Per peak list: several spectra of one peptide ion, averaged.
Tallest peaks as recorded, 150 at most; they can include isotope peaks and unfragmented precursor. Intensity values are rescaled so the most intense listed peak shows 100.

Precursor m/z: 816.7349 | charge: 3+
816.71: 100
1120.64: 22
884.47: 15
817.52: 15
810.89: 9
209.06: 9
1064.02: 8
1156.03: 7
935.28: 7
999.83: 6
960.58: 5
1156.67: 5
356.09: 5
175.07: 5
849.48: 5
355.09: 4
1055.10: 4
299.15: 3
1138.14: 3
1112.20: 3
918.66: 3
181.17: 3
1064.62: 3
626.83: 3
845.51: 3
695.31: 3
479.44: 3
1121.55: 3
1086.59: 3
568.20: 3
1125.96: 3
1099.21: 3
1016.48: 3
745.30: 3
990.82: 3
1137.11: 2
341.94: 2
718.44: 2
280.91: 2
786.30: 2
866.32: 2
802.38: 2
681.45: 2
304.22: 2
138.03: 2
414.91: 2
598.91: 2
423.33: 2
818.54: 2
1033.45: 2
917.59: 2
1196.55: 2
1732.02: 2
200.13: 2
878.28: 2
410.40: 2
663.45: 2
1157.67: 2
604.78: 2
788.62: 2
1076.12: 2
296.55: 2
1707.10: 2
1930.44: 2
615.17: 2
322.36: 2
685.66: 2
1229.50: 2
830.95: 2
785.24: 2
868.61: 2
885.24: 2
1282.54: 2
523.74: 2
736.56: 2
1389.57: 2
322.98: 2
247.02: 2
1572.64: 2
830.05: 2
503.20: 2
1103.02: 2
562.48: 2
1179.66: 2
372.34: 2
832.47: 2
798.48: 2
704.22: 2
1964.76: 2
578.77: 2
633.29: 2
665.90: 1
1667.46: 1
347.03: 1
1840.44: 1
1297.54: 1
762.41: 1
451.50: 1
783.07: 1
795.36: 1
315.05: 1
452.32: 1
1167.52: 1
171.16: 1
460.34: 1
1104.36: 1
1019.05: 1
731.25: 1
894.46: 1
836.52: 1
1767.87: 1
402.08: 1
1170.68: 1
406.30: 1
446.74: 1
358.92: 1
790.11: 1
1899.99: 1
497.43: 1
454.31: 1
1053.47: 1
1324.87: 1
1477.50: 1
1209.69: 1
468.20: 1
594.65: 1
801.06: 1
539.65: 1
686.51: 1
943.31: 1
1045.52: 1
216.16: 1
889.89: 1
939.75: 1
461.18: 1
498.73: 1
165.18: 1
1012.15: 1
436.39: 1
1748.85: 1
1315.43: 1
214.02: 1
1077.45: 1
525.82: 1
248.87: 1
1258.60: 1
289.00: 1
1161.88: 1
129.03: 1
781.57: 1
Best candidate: HALEETPAFQQHVDKLEQGDR, probability 0.99
Mods: none | Explained intensity: 29% | Taxon: Escherichia coli | Stretches of unproven order: P7-A8, F9-Q10, L16-D20
Peak annotations:
m/z 1120.64: y19^2
m/z 884.47: y15^2
m/z 810.89: prec-H2O^3
m/z 209.06: b2
m/z 1064.02: y18^2
m/z 1156.03: y20^2
m/z 935.28: y16^2
m/z 999.83: y17^2
m/z 960.58: y8
m/z 175.07: y1
m/z 849.48: b8
m/z 1055.10: y18-H2O^2
m/z 181.17: a2
m/z 626.83: b11^2
m/z 845.51: y7
m/z 695.31: b12^2
m/z 745.30: b13^2
m/z 866.32: b15^2
m/z 802.38: b14^2
m/z 681.45: b6
m/z 304.22: b3-H2O
m/z 598.91: y10^2
m/z 1196.55: y10
m/z 1732.02: b15
m/z 322.36: b3
m/z 1389.57: b12
m/z 1767.87: y15
m/z 1324.87: y11

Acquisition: The biological source of the sample is Escherichia coli. Spectra were acquired by HCD fragmentation. Fragments were measured at unit resolution, so match them within 0.5 m/z.